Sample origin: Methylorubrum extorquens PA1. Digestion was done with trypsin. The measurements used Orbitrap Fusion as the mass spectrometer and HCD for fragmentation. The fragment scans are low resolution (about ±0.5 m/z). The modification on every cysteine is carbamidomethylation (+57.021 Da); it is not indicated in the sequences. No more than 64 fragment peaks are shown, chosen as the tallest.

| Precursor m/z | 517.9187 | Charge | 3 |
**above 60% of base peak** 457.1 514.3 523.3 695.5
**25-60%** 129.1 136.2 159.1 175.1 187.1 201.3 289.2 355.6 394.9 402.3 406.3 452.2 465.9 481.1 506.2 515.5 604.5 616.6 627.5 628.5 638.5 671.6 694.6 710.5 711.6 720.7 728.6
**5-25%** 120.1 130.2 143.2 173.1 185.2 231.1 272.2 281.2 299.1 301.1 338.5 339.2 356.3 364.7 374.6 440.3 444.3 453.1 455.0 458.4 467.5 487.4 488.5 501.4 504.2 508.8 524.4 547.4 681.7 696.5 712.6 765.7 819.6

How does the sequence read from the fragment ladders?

Precursor m/z 517.9187, charge 3+, neutral mass 1550.734 Da.

From the C-terminus, the y series, with water plus one proton (19.018) as its origin:
y1 175.1: +156.1 = R
y2 289.2: +114.1 = N
y3 452.2: +163.0 = Y
y4 523.3: +71.1 = A
y5 638.5: +115.2 = D
y6 695.5: +57.0 = G
Taking the last y ion from MH+ leaves 856.2 = an unresolved gap

Starting from a proton (1.007), the b series reads from the N-terminus:
b(n) 514.3: +513.3 = an unresolved gap
b(n) 627.5: +113.2 = L/I
b(n) 728.6: +101.1 = T

Given the precursor mass, the b ion at 728.6 and the y ion at 695.5 break bonds that are 128.6 apart: E

Partial sequence: <gap 513.3>LTEGDAYNR. Any L could be I.

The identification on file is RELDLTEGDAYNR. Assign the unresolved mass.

RELD weighs 513.255, for the gap of 513.3.
The peptide's calculated mass is 1550.732 Da.

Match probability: 99%
Annotated peaks: 129.1 [a1], 136.2 [immonium Y], 175.1 [y1], 272.2 [y2-NH3], 289.2 [y2], 364.7 [b6++], 452.2 [y3], 453.1 [y3 isotope], 514.3 [b4], 523.3 [y4], 524.4 [y4 isotope], 627.5 [b5], 638.5 [y5], 695.5 [y6], 696.5 [y6 isotope], 728.6 [b6]